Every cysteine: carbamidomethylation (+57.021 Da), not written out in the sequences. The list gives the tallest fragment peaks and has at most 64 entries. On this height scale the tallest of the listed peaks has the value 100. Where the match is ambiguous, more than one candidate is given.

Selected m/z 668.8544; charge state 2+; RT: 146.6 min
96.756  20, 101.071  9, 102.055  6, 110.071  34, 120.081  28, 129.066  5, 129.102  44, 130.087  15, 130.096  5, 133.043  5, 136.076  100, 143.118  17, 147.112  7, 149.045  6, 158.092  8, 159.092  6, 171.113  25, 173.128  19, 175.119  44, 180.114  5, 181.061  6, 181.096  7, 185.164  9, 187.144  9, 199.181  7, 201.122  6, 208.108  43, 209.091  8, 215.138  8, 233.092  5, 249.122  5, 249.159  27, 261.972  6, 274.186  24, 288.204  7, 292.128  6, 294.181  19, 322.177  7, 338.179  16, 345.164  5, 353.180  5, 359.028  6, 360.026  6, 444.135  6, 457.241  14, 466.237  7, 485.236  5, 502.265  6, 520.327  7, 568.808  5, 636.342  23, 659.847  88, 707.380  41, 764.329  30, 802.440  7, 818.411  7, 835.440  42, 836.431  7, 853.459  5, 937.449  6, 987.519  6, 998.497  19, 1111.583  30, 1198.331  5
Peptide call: QPLYQAGLQYR
How sure: 0.99
Modified residues: none
Chemical formula: C61H93N17O17
Bond coverage: 8 of 10
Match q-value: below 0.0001
Protein: Xaa-Pro aminopeptidase 1 (TRIADDRAFT_64367, B3SBN7)
Neutral mass: 1335.694 Da
Order taken from the database: Q1-P2, G7-L8
Peak assignments: imm Y at 136.08, precursor-H2O++ at 659.85, y1 at 175.12, b2-H2O at 208.11, y7 at 835.44, y6 at 707.38, y9 at 1111.58, int. GL at 171.11, y5 at 636.34, y8 at 998.50, int. GL-CO at 143.12, y2 at 338.18, a1 at 101.07, b2-NH3 at 209.09, y1-NH3 at 158.09, b3-NH3 at 322.18, y7-NH3 at 818.41, y3 at 466.24, b4 at 502.27, int. YQ at 292.13, b4-NH3 at 485.24, int. AG at 129.07, b8-H2O at 853.46

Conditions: Sample origin: Trichoplax sp. H2. Sample conditions: material: whole animals. The proteins were cleaved with trypsin. Mass spectrometer Q Exactive, fragmentation HCD.